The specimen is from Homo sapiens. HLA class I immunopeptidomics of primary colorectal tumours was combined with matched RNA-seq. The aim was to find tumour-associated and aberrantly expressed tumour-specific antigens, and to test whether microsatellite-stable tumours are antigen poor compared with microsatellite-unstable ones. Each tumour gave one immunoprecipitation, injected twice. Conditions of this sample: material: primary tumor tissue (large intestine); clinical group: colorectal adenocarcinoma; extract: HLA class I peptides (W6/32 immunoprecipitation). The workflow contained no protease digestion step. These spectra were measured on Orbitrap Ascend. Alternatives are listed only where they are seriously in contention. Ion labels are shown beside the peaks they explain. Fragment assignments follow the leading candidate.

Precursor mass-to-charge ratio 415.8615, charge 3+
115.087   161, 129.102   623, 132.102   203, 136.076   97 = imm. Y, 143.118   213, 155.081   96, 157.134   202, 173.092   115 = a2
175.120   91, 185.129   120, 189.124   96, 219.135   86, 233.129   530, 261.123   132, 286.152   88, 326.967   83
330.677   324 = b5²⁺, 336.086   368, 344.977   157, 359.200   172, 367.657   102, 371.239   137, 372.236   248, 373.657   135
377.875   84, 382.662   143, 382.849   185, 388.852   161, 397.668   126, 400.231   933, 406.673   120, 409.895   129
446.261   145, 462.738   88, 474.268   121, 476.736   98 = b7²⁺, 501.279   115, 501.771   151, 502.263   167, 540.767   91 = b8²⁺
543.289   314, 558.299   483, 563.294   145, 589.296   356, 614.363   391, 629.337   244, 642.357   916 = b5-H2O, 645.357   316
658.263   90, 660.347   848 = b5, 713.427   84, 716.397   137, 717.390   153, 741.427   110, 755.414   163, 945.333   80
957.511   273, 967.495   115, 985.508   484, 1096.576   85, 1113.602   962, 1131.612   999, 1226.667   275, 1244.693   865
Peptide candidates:
1. AERRFYEQM[Oxidation] [0.60]
2. something unlisted [0.40]